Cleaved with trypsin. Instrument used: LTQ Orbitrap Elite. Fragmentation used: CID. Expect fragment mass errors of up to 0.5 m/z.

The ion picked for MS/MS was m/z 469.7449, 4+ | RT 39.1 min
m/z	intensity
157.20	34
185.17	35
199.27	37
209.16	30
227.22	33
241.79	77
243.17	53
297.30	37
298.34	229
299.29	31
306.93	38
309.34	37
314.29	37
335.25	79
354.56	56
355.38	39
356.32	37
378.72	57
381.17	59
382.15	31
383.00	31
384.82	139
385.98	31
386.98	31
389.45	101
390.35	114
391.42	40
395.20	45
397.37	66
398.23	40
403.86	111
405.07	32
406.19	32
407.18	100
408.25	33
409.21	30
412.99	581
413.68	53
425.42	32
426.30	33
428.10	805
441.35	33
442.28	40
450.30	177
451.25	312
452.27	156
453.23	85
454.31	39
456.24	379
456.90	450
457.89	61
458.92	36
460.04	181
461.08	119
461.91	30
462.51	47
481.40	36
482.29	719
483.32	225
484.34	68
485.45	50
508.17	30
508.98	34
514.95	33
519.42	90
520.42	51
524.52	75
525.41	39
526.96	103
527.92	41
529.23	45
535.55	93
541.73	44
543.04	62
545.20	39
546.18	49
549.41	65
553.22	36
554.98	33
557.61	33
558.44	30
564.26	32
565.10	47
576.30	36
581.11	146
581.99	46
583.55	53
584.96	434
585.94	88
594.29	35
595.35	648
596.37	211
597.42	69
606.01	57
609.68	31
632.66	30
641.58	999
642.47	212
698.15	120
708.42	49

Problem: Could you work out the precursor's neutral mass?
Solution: It comes to 1874.950 Da, via (m/z − 1.00728) × 4.

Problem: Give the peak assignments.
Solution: b2 = 185.17, y4 2+ = 298.34, y2 = 335.25, y6 2+ or b10 3+ = 390.35, b7 2+ or b11 3+ = 428.10, b4 = 442.28, y3 = 482.29, y3 iso1 = 483.32, b10 2+ = 584.96, y4 = 595.35, y4 iso1 = 596.37, b11 2+ = 641.58, b12 2+ = 698.15, y5 = 708.42

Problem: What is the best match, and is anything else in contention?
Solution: AIKEHKM[Oxidation]DQAIIFC[Carbamidomethyl]R
Estimated probability: 98%

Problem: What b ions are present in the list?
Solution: b2, b4, b10, b11 and b12.

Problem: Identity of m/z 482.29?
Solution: The annotation at m/z 482.29 is y3, which stands for the last 3 residues (FCR), charge 1+.

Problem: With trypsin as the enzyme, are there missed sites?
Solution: Cleavage did not occur after K3 and K6; the total is 2.